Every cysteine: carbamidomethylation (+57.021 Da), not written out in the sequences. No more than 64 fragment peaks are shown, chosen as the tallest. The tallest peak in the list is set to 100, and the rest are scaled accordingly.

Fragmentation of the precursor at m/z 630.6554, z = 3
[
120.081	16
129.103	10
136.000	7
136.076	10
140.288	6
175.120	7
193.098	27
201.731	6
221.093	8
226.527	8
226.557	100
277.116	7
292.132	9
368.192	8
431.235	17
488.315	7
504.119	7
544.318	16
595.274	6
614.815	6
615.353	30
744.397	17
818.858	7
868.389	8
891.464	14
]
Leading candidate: GYAAHEKEIFEALANAR (0.99)
Calculated mass: 1888.9432 Da
Explained intensity: 51%
Backbone bonds with an ion: 8 of 16
From protein: LemA family protein (CBS1_07405, A0ABX5QT29)
Taxon: Fervidobacterium changbaicum
Neutral mass: 1888.944 Da
Order not shown by the fragments: G1-Y2, A4-I9, A14-A16
Explained peaks: 615.353 [y6]; 193.098 [a2]; 744.397 [y7]; 431.235 [y4]; 120.081 [immonium F]; 544.318 [y5]; 891.464 [y8]; 136.076 [immonium Y]; 292.132 [b3]; 868.389 [b8-H2O]; 221.093 [b2]; 277.116 [int(FE)]; 175.120 [y1]

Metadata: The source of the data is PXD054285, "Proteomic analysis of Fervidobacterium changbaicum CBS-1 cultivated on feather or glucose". The sample was obtained from Fervidobacterium changbaicum. Sample details: strain: CBS-1; genome: CP026721. Peptides were generated by digestion with trypsin. Instrument for these spectra: Orbitrap Exploris 480.